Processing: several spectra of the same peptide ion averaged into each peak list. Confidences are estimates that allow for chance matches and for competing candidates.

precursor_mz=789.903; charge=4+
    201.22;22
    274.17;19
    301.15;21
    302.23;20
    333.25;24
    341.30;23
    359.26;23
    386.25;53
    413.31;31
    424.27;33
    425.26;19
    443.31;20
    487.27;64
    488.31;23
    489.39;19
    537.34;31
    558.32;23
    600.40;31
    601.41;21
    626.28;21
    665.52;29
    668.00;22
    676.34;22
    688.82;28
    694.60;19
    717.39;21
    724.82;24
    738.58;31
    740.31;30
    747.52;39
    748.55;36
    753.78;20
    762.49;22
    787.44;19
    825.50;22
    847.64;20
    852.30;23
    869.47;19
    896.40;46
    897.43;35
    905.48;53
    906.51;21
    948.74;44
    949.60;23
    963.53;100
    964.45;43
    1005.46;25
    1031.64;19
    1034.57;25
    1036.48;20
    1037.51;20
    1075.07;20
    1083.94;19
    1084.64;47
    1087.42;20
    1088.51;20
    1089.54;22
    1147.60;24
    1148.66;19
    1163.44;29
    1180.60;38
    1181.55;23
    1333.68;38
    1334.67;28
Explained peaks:
y9	963.53
y5	487.27
y4	386.25
y9 isotope	964.45
y7	747.52
b14++	738.58
y6	600.40
a10	1034.57
a11	1147.60
y5 isotope	488.31
b17++	852.30
b5	558.32
b2	274.17
y21++	1083.94
Peptide: LC[+57.0215]ANVPAQHAIQTALGGYQSISEFITPGGR (90%)
Monoisotopic mass: 3155.5822 Da
Cleavages seen: 10 of 29

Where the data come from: The analysed material came from Escherichia coli. For these spectra the fragmentation method was HCD. Fragments were measured at unit resolution, so match them within 0.5 m/z.